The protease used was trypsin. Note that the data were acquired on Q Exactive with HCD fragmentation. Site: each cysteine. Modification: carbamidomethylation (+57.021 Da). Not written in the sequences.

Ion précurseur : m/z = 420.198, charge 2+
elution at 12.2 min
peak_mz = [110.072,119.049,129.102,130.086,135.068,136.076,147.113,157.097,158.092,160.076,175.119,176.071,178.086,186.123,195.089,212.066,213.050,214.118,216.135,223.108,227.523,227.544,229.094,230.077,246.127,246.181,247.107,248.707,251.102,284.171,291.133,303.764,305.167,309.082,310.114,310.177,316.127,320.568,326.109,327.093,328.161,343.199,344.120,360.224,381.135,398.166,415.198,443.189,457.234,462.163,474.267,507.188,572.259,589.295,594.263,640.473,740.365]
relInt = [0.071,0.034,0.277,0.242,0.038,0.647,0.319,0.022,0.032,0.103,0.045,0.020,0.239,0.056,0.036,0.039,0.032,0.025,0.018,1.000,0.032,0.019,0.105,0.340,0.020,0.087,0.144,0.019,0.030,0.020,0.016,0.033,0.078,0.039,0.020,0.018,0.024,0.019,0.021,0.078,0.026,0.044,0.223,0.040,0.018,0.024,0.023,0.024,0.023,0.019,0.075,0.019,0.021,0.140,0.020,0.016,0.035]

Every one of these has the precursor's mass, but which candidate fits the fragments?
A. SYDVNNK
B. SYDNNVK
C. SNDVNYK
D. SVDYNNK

Pick B, SYDNNVK.

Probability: 99%
Fragment matches:
ion	m/z
y1-H2O	129.102
y1-NH3	130.086
imm. Y	136.076
y1	147.113
internal-NV-CO	186.123
internal-NV	214.118
a2	223.108
internal-NN	229.094
internal-DN	230.077
y2	246.181
b2	251.102
internal-NNV	328.161
y3-NH3	343.199
internal-DNN	344.120
y3	360.224
internal-DNNV	443.189
b4-H2O	462.163
y4	474.267
y5	589.295